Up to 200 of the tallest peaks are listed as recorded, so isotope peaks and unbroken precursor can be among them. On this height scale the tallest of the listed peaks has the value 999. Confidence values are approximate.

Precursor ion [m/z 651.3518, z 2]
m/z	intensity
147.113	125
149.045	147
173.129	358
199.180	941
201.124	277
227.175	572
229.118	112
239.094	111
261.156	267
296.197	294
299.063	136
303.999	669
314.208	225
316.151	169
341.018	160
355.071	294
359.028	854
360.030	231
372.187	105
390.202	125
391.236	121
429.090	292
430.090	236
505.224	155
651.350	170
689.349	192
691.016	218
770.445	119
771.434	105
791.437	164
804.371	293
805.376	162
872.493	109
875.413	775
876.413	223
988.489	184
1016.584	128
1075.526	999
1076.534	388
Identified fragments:
147.113  y1
173.129  int(LS-CO)
199.180  a2
201.124  int(LS)
227.175  b2
229.118  int(LD)
261.156  y2
296.197  b3-H2O
314.208  b3
372.187  y3-H2O
390.202  y3
505.224  y4
651.350  p(2+)
689.349  y6
804.371  y7
805.376  y7 isotope
875.413  y8
876.413  y8 isotope
988.489  y9
1075.526  y10
1076.534  y10 isotope
Leading candidate: LLSIADALDENK (0.99)
Modified residues: none; Molecular formula: C56H96N14O21; Calculated monoisotopic mass: 1300.6874 Da; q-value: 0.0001; Protein: Mitochondrial proton/calcium exchanger protein (letm1, Q1LY46); Position in protein: 685-696; Residues whose order the peaks leave open: A7-L8

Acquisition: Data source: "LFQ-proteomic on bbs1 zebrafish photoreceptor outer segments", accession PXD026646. The sample under study is from Danio rerio. Sample details: material: photoreceptor outer segments (retina); genotype: bbs1 knockout; time: adult, 5 months; extract: sucrose gradient enriched outer segments. Enzyme used for proteolysis: trypsin. Acquired on Q Exactive HF with HCD.